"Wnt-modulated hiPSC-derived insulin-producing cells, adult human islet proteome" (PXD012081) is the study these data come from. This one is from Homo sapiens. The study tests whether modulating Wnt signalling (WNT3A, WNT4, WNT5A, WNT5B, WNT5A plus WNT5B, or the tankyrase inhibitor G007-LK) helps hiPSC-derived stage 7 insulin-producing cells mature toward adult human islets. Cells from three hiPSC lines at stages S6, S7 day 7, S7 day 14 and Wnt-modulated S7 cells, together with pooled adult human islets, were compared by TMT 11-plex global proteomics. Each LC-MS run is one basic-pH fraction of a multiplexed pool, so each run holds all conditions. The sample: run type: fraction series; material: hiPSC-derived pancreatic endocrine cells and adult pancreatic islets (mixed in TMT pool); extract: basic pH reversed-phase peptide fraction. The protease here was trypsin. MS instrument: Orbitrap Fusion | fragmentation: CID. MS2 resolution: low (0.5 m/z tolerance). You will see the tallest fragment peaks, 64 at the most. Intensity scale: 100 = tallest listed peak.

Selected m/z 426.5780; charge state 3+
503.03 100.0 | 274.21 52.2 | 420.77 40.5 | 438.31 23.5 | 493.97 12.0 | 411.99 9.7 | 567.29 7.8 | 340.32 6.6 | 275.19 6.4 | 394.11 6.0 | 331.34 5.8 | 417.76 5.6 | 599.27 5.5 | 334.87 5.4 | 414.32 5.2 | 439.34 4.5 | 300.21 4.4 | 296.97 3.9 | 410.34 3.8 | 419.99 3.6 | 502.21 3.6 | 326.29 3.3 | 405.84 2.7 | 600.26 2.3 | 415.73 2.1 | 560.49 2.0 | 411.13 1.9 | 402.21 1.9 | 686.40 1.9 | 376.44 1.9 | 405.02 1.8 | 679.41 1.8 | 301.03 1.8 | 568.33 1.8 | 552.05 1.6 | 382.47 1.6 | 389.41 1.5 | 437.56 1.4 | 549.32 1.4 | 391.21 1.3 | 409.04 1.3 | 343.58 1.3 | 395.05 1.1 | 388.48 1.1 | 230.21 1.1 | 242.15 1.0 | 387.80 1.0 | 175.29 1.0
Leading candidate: [+229.1629]-AHPGSPIDVR (0.99)
Mods: a TMT 6/10/11-plex tag on the N-terminus; Formula: C53[13C]4H93N16[15N]O16; Theoretical neutral mass: 1276.7091 Da; Explained intensity: 63%; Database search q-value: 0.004; Protein match: Carboxypeptidase A1 (CPA1, P15085); Organism: Homo sapiens; Specificity: one end was not made by the enzyme; Stretches of unproven order: A1-H2, P3-S5, I7-D8, V9-R10
Fragment assignments:
503.03 100.0 b8²⁺ | 274.21 52.2 y2 | 420.77 40.5 ? | 438.31 23.5 b2 | 493.97 12.0 b8-H2O²⁺ | 411.99 9.7 y8-H2O²⁺ | 567.29 7.8 ? | 340.32 6.6 b5²⁺ | 275.19 6.4 ? | 394.11 6.0 ? | 331.34 5.8 ? | 417.76 5.6 ? | 599.27 5.5 y5 | 334.87 5.4 ? | 414.32 5.2 ? | 439.34 4.5 b2+i | 300.21 4.4 y5²⁺ | 296.97 3.9 ? | 410.34 3.8 a2 | 419.99 3.6 ? | 502.21 3.6 y4 | 326.29 3.3 ? | 405.84 2.7 ? | 600.26 2.3 y5+i | 415.73 2.1 ? | 560.49 2.0 ? | 411.13 1.9 ? | 402.21 1.9 ? | 686.40 1.9 ? | 376.44 1.9 ? | 405.02 1.8 ? | 679.41 1.8 ? | 301.03 1.8 ? | 568.33 1.8 ? | 552.05 1.6 ? | 382.47 1.6 ? | 389.41 1.5 ? | 437.56 1.4 ? | 549.32 1.4 ? | 391.21 1.3 ? | 409.04 1.3 ? | 343.58 1.3 ? | 395.05 1.1 ? | 388.48 1.1 ? | 230.21 1.1 ? | 242.15 1.0 ? | 387.80 1.0 ? | 175.29 1.0 ?